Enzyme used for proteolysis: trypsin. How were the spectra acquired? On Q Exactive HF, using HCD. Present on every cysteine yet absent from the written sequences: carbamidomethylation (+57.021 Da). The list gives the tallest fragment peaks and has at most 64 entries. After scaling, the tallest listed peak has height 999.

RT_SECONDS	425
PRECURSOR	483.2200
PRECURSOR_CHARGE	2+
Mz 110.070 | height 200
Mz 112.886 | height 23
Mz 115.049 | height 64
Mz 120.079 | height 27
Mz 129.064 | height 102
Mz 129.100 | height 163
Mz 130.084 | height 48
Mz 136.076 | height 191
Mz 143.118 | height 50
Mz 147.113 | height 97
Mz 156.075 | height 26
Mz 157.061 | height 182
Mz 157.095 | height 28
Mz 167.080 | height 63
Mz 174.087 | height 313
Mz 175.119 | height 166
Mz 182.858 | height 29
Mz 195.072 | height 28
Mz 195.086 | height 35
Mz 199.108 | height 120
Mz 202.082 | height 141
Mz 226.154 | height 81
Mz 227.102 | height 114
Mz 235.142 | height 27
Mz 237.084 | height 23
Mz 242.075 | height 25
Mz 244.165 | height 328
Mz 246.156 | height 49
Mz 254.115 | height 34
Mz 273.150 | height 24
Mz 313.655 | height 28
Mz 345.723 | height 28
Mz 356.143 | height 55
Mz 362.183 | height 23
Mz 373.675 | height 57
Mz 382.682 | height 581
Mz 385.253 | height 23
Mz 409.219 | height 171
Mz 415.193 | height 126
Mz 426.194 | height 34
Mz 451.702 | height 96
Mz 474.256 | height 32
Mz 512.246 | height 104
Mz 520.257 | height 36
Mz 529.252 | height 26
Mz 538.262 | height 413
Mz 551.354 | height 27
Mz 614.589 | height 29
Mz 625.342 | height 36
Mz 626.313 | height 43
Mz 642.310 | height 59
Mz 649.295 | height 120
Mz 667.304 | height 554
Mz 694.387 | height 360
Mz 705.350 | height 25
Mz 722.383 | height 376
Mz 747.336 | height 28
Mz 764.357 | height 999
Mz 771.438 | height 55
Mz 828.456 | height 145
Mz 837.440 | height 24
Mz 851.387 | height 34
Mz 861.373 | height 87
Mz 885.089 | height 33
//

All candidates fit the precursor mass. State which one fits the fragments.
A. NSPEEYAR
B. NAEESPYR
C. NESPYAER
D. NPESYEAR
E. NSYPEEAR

Select A (NSPEEYAR). b and y ions that find a matching peak: 10 for A, 3 for B, 4 for C, 5 for D and 7 for E.

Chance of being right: 99%
Peak identities:
mz,ion
136.076,Y immonium
174.087,a_2
175.119,y_1
199.108,internal PE-CO
202.082,b_2
227.102,internal PE
246.156,y_2
356.143,internal PEE
373.675,y_6-H2O^2+
382.682,y_6^2+
409.219,y_3
426.194,y_7^2+
538.262,y_4
649.295,y_5-H2O
667.304,y_5
747.336,y_6-NH3
764.357,y_6
851.387,y_7